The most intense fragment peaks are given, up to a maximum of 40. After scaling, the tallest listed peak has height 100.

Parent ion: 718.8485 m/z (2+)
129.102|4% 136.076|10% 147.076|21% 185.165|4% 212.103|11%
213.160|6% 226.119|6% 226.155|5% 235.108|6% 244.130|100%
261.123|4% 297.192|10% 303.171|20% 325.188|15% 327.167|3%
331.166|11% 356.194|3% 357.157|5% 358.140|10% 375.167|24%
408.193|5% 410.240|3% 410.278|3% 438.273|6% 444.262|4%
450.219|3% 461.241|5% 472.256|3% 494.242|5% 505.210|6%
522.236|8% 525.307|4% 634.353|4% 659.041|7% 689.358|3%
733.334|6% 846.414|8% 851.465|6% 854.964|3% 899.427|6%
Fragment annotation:
  147.076 y1 +Q
  244.130 y2 +P
  212.103 b2 +NP
  375.167 b3 +Y
  522.236 b4 +F
  733.334 b7 +PGG
  846.414 b8 +I
  226.119 y2-H2O
  327.167 y3-CH4SO
  851.465 y9-CH4SO
  357.157 b3-H2O
  358.140 b3-NH3
  505.210 b4-NH3
  494.242 a4
  261.123 PY internal
  325.188 PGGI internal
  408.193 PYF internal
  438.273 PGGII internal
  461.241 IISM(ox) internal
  525.307 PGGIIS internal
  136.076 Y immonium
Top candidate: NPYFPGGIISM(ox)PQ - 0.99
Theoretical neutral mass: 1435.6806 Da; Explained intensity: 71%; Backbone bonds with an ion: 7 of 12; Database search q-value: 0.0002; Protein: Cytochrome c domain-containing protein (cyc-1, Q18853); Protein positions: 186-198; Taxon: Caenorhabditis elegans; Precursor neutral mass: 1435.682 Da; Termini: one end was not made by the enzyme

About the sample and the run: The origin of the sample is Caenorhabditis elegans. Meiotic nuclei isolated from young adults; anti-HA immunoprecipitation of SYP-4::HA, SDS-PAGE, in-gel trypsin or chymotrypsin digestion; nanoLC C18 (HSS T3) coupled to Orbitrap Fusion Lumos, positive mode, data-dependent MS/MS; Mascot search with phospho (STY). Sample conditions: strain: syp-4::ha(ie29); gfp::cosa-1(meIs8); genotype: HA-tagged SYP-4, GFP-tagged COSA-1; material: meiotic nuclei from germline; time: young adult (48 hours after L1); medium: peptone-enriched nematode growth medium with E. coli OP50; treatment: bait: anti-HA antibody (SYP-4::HA); extract: anti-HA immunoprecipitation, in-gel digestion. Digested with chymotrypsin.